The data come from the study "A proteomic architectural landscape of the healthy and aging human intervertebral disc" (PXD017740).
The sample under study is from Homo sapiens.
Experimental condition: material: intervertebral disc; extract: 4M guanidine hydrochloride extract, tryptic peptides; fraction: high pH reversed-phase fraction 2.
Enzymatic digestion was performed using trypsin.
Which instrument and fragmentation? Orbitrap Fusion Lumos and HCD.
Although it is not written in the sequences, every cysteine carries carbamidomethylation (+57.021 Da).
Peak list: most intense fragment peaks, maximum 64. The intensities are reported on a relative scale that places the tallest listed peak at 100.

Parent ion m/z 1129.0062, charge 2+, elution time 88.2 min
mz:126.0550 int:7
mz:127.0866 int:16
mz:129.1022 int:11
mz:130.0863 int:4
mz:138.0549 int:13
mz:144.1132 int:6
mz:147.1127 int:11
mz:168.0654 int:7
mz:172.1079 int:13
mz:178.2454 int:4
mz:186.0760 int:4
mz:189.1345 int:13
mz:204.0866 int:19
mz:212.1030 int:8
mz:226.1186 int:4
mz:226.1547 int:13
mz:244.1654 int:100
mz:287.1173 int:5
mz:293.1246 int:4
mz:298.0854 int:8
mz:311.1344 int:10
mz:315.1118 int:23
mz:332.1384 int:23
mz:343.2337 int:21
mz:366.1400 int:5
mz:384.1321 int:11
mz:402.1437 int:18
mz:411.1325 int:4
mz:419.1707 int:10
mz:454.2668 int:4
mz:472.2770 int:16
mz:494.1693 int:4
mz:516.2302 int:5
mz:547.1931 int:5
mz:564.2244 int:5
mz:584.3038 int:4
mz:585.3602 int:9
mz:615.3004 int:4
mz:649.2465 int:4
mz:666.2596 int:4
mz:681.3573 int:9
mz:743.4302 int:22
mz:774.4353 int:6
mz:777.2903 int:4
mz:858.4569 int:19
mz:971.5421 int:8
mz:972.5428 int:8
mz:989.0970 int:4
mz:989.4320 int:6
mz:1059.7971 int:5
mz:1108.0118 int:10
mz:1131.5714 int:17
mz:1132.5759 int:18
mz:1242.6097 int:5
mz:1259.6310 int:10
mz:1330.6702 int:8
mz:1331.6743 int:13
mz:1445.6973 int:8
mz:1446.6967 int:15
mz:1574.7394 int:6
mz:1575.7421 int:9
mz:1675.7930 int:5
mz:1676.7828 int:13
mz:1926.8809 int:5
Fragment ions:
mz,ion
147.1127,y1
244.1654,y2
343.2337,y3
472.2770,y4
585.3602,y5
743.4302,y7
858.4569,y8
971.5421,y9
1131.5714,y10
1259.6310,y11
1330.6702,y12
1445.6973,y13
1574.7394,y14
1675.7930,y15
332.1384,b2
419.1707,b3
129.1022,y1-H2O
130.0863,y1-NH3
226.1547,y2-H2O
454.2668,y4-H2O
1242.6097,y11-NH3
315.1118,b2-NH3
402.1437,b3-NH3
564.2244,b4-H2O
666.2596,b5-NH3
144.1132,a1
411.1325,internal CSY
972.5428,y9 isotope
1132.5759,y10 isotope
1331.6743,y12 isotope
1575.7421,y14 isotope
Candidates:
1. K[Carbamyl]CSYTEDAQCIDGTIEVPK, possible
2. [Carbamyl]-KCSYTEDAQCIDGTIEVPK, possible
Same sequence; the site is what is uncertain.